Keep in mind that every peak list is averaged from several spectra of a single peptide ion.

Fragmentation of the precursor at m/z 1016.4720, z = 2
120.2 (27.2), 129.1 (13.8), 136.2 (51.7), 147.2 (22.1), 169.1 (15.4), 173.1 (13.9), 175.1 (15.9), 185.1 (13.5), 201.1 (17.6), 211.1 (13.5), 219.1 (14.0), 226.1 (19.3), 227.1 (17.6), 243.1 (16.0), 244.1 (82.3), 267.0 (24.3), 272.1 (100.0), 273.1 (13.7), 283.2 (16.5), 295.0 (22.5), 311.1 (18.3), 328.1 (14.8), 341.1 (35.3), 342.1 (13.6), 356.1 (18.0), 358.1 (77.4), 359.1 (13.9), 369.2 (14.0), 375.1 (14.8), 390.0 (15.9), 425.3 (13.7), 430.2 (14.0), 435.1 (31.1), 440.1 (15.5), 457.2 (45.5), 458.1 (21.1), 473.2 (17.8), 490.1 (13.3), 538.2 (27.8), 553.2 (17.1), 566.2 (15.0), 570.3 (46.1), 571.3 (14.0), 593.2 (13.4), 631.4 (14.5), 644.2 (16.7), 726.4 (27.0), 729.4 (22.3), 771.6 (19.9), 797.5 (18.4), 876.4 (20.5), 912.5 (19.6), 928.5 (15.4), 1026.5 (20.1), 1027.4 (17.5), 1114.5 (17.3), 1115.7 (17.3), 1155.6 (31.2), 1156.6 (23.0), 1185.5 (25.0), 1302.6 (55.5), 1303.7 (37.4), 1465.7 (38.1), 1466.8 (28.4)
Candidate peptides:
1) DGVYMYFEDN[Deamidated]AGVIVNPK: 99%
Modified residues: deamidation on N10; Theoretical neutral mass: 2030.9295 Da; Matched intensity: 48%; Bonds covered: 13 of 17
Labelled peaks:
120.2 (27.2) imm(F), 129.1 (13.8) y1-H2O, 136.2 (51.7) imm(Y), 147.2 (22.1) y1, 169.1 (15.4) ?, 173.1 (13.9) b2, 175.1 (15.9) ?, 185.1 (13.5) ?, 201.1 (17.6) ?, 211.1 (13.5) ?, 219.1 (14.0) ?, 226.1 (19.3) y2-H2O, 227.1 (17.6) ?, 243.1 (16.0) ?, 244.1 (82.3) y2 or a3, 267.0 (24.3) ?, 272.1 (100.0) b3, 273.1 (13.7) ?, 283.2 (16.5) ?, 295.0 (22.5) ?, 311.1 (18.3) ?, 328.1 (14.8) ?, 341.1 (35.3) ?, 342.1 (13.6) ?, 356.1 (18.0) ?, 358.1 (77.4) y3, 359.1 (13.9) y3 M+1, 369.2 (14.0) ?, 375.1 (14.8) ?, 390.0 (15.9) ?, 425.3 (13.7) ?, 430.2 (14.0) ?, 435.1 (31.1) b4, 440.1 (15.5) ?, 457.2 (45.5) y4, 458.1 (21.1) ?, 473.2 (17.8) ?, 490.1 (13.3) ?, 538.2 (27.8) a5, 553.2 (17.1) ?, 566.2 (15.0) b5, 570.3 (46.1) y5, 571.3 (14.0) y5 M+1, 593.2 (13.4) ?, 631.4 (14.5) ?, 644.2 (16.7) ?, 726.4 (27.0) y7, 729.4 (22.3) b6, 771.6 (19.9) ?, 797.5 (18.4) y8, 876.4 (20.5) b7, 912.5 (19.6) y9, 928.5 (15.4) ?, 1026.5 (20.1) ?, 1027.4 (17.5) ?, 1114.5 (17.3) ?, 1115.7 (17.3) ?, 1155.6 (31.2) ?, 1156.6 (23.0) ?, 1185.5 (25.0) ?, 1302.6 (55.5) ?, 1303.7 (37.4) y12, 1465.7 (38.1) ?, 1466.8 (28.4) ?

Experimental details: Sample organism: Zea mays. The technique used to fragment the peptides was HCD. The fragment scans are low resolution (about ±0.5 m/z).